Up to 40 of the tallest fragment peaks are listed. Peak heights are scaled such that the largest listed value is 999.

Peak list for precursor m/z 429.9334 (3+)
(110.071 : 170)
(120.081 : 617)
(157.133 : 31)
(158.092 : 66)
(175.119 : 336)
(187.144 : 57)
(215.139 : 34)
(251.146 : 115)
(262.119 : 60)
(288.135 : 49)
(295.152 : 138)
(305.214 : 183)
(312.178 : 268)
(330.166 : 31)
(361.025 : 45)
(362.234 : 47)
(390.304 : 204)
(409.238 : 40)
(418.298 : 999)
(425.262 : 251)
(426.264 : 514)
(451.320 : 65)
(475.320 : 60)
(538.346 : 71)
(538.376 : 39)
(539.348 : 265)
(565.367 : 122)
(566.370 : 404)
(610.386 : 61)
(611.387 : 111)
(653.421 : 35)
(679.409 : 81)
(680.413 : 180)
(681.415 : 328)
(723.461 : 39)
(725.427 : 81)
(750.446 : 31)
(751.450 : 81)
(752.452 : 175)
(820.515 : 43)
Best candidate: (tmtpro)-LFNAIIHR (0.99)
Monoisotopic mass: 1286.7784 Da; Intensity explained: 55%; Bonds covered: 7 of 7; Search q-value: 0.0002; Protein's organism: Rattus norvegicus
What each peak is: 110.071: imm(H); 120.081: imm(F); 158.092: y1-NH3; 175.119: y1; 262.119: internal FN; 295.152: y2-NH3; 305.214: cleaved tag; 312.178: y2; 390.304: a1; 418.298: b1; 425.262: y3; 538.346: y4; 565.367: b2; 679.409: b3; 750.446: b4

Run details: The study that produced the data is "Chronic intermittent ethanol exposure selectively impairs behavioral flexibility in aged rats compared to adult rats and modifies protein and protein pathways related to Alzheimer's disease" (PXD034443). Organism: Rattus norvegicus. The protease here was trypsin. The instrument in this experiment was Q Exactive HF.